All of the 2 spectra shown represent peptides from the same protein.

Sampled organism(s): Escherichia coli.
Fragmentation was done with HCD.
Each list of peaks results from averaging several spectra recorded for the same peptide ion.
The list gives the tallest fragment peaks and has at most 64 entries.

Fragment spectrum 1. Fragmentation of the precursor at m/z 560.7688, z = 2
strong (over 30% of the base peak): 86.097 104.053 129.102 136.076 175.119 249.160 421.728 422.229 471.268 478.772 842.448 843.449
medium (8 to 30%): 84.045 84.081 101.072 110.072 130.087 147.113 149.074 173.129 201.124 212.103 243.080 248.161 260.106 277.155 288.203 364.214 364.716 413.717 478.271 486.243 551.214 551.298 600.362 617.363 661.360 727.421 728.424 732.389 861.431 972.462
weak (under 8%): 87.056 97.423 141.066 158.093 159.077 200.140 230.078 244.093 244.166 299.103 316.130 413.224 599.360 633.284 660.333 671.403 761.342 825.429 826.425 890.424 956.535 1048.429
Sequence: MQEN(deam)QQITK
Confidence: high
Assignments: 147.11 is y1 +K, 248.16 is y2 +T, 617.36 is y5 +QQI, 732.39 is y6 +N(deam), 861.43 is y7 +E, 260.11 is b2 +MQ, 129.10 is y1-H2O, 130.09 is y1-NH3, 972.46 is y8-NH3, 486.24 is y8-H2O^2, 243.08 is b2-NH3, 84.05 is E-H2O immonium, 84.08 is K-NH3 immonium, 86.10 is L/I immonium, 101.07 is Q immonium, 104.05 is M immonium

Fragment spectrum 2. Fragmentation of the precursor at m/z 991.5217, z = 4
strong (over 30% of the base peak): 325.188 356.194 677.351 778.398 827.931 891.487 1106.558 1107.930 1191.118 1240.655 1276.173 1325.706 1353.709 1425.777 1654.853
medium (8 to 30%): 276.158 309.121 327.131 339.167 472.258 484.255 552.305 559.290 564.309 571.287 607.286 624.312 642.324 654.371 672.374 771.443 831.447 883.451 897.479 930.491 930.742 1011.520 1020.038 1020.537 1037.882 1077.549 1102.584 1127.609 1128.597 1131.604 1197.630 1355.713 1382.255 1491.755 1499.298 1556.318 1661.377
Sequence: NLQQSAPINFSLVAVNLDQKQPGFPEHVLPEYLEK
Confidence: high
Assignments: 276.16 is y2 +EK, 552.31 is y4 +YL, 778.40 is y6 +PE, 891.49 is y7 +L, 1127.61 is y9 +HV, 564.31 is y9^2, 1353.71 is y11 +PE, 677.35 is y11^2, 1654.85 is y14 +PGF, 827.93 is y14^2, 1020.04 is y17^2 +QKQ, 1077.55 is y18^2 +D, 1191.12 is y20^2 +NL, 1240.66 is y21^2 +V, 1276.17 is y22^2 +A, 1325.71 is y23^2 +V, 1382.26 is y24^2 +L, 1425.78 is y25^2 +S, 1499.30 is y26^2 +F, 1556.32 is y27^2 +N, 1037.88 is y27^3, 1661.38 is y29^2 +PI, 1107.93 is y29^3, 1131.60 is y30^3 +A, 356.19 is b3 +NLQ, 484.26 is b4 +Q, 571.29 is b5 +S, 642.32 is b6 +A, 883.45 is y15-NH3^2, 1011.52 is y17-NH3^2, 339.17 is b3-NH3, 624.31 is b6-H2O, 325.19 is int PIN, 472.26 is int PINF, 559.29 is int PINFS, 672.37 is int PINFSL, 1020.54 is y17^2 iso1, 1128.60 is y9 iso1

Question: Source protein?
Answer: tRNA-cytidine(32) 2-sulfurtransferase (ttcA, P76055).

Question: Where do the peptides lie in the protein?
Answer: MQENQQITK (1-9), NLQQSAPINFSLVAVNLDQKQPGFPEHVLPEYLEK (61-95).

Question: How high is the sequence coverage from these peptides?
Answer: 44 of the 311 residues, or 14%.